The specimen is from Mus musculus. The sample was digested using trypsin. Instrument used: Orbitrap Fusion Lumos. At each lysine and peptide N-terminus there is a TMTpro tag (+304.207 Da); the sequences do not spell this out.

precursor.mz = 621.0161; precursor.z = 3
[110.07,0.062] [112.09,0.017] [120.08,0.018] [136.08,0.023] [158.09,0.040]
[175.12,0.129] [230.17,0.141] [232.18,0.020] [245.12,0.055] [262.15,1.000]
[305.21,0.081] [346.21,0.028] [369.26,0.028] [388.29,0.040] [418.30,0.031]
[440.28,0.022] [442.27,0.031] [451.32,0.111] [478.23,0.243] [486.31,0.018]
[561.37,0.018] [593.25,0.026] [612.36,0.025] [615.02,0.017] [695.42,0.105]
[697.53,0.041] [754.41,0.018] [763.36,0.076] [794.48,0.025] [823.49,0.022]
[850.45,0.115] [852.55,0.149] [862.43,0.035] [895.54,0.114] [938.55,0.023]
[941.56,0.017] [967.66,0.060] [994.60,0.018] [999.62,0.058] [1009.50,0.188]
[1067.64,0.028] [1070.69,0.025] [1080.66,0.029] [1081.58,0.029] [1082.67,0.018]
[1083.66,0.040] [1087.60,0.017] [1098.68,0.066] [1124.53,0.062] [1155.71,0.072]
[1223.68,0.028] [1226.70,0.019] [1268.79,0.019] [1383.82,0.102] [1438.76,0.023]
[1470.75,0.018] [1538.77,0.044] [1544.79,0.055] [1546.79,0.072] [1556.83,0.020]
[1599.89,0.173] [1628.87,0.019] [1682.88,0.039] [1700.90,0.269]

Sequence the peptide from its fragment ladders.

The neutral mass is 1860.026 Da for the 3+ precursor at m/z 621.0161.

y series read C-terminus first; origin at water plus a proton (19.018):
y1 175.12: +156.10 = R
y2 262.15: +87.03 = S
y4 478.23: +216.08 = perhaps C + L/I, or D + T, or E + S (order unknown)
y5 593.25: +115.02 = D
y7 763.36: +170.11 = perhaps A + V, or G + L/I (order unknown)
y8 862.43: +99.07 = V
y9 1009.50: +147.07 = F
y10 1124.53: +115.03 = D
Taking the last y ion from MH+ leaves 736.50 = K(+304.21) with the terminal +304.21

With a proton (1.007) as the starting point, the b ladder from the N-terminus reads:
b2 852.55: +851.54 = perhaps D + K(+304.21), after taking off the terminal +304.21 (order unknown)
b3 999.62: +147.07 = F
b4 1098.68: +99.06 = V
b5 1155.71: +57.03 = G
b6 1268.79: +113.08 = L/I
b7 1383.82: +115.03 = D
b9 1599.89: +216.07 = perhaps D + T, or E + S (order unknown)
Step from the final b ion to the whole peptide (MH+ - H2O): 243.13 = perhaps R + S (order unknown)

From these steps alone: KDFVGLD<gap 216.07>SR. L is written for L/I.

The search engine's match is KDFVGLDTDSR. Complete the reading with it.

- TD: calculated 216.075, observed 216.07
Calculated mass 1860.024 Da; observed 1860.026 Da.

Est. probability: 0.99
Peak assignments: 112.09 = immonium R-17 | 120.08 = immonium F | 158.09 = y(1)-17 | 175.12 = y(1) | 245.12 = y(2)-17 | 262.15 = y(2) | 305.21 = whole tag | 369.26 = b(1)^2 | 478.23 = y(4) | 593.25 = y(5) | 615.02 = p-18^3 | 763.36 = y(7) | 852.55 = b(2) | 862.43 = y(8) | 999.62 = b(3) | 1009.50 = y(9) | 1070.69 = a(4) | 1098.68 = b(4) | 1124.53 = y(10) | 1155.71 = b(5) | 1268.79 = b(6) | 1383.82 = b(7) | 1599.89 = b(9)